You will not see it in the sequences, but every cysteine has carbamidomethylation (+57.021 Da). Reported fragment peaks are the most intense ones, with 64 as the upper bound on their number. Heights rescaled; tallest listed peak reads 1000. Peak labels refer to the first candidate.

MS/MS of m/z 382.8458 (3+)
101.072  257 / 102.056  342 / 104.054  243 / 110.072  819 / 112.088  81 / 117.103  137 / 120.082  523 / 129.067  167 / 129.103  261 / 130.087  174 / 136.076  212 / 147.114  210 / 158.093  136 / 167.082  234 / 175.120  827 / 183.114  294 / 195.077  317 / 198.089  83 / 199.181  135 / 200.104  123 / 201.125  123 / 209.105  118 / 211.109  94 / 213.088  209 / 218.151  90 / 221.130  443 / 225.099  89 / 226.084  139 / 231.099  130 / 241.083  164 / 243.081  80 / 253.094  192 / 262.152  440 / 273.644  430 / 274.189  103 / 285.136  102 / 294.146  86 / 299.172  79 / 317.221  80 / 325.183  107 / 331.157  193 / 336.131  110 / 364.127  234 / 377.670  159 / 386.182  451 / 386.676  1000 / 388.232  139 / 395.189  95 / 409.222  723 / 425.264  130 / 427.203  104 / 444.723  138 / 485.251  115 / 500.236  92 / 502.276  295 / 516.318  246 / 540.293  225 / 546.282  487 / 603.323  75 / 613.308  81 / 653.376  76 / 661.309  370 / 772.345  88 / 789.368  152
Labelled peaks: y1 = 175.12; y2 = 262.15; y3 = 409.22; y4 = 546.28; y4²⁺ = 273.64; y5 = 661.31; y5²⁺ = 331.16; y6 = 789.37; y6²⁺ = 395.19; y7²⁺ = 444.72; y1-NH3 = 158.09; y6-NH3 = 772.35; y6-H2O²⁺ = 386.18; y6-NH3²⁺ = 386.68; y8-H2O²⁺ = 500.24; b2-H2O = 241.08; a1 = 102.06; a2 = 231.10; internal DH-CO = 225.10; internal DH = 253.09; internal HF = 285.14; immonium Q = 101.07; immonium H = 110.07; immonium R-NH3 = 112.09; immonium F = 120.08
Candidate: EEVQDHFSR
Probability: 0.99
Chemical formula: C48H71N15O18 | Error: +4.7 ppm | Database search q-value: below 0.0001 | From protein: mRNA-binding protein (NPL3, A0A1D8PFV4) | Residues: 23-31 | Species: Candida albicans | Observed mass: 1145.516 Da

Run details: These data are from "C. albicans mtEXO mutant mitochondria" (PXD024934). Taxonomy: Candida albicans. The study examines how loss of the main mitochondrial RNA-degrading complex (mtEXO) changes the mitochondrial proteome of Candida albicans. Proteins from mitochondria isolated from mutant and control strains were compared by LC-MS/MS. Experimental condition: material: isolated mitochondria; extract: FASP trypsin digest. Peptides were produced with trypsin as the protease. Which instrument and fragmentation? LTQ Orbitrap Elite and HCD.